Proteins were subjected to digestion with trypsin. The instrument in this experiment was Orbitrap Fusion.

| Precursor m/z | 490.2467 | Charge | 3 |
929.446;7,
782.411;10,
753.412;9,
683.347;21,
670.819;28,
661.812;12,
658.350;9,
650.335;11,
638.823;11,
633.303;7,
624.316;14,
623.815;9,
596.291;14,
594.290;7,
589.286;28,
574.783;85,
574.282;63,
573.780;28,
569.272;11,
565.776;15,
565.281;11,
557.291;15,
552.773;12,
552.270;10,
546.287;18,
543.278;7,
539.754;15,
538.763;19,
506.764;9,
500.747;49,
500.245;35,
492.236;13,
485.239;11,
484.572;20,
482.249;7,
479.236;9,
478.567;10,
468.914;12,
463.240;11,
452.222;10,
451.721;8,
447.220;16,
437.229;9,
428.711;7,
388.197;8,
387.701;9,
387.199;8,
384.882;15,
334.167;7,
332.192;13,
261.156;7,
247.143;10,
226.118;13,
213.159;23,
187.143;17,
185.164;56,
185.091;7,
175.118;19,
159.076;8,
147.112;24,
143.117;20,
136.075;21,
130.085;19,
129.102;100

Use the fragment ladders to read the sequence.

With m/z 490.2467 and charge 3+, the precursor has a neutral mass of 1467.718 Da.

y series (read from the C-terminus; start 19.018, water plus a proton):
y1 147.112: +128.094 = K
y2 261.156: +114.044 = N
y3 332.192: +71.036 = A
y4 447.220: +115.028 = D
y5 546.287: +99.067 = V
y6 683.347: +137.060 = H
y7 782.411: +99.064 = V
y8 929.446: +147.035 = M(+15.99)
Intact peptide (MH+) less the final y ion: 539.28 = an open gap

These singly charged ions give only part of the sequence: <539.28>M(ox)VHVDANK.

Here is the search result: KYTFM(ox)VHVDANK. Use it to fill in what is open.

- KYTF: calculated 539.274, observed 539.28
Its calculated mass is 1467.718 Da, and the precursor gives 1467.718.

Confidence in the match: 99%
Fragment ions: 147.112 y1 | 261.156 y2 | 332.192 y3 | 447.220 y4 | 546.287 y5 | 683.347 y6 | 782.411 y7 | 929.446 y8 | 538.763 y9²⁺ | 589.286 y10²⁺ | 670.819 y11²⁺ | 569.272 b9²⁺ | 661.812 b11²⁺ | 129.102 y1-H2O | 130.085 y1-NH3 | 506.764 y9-CH4SO²⁺ | 468.914 prec-CH4SO³⁺ | 484.572 prec-NH3³⁺ | 136.075 imm. Y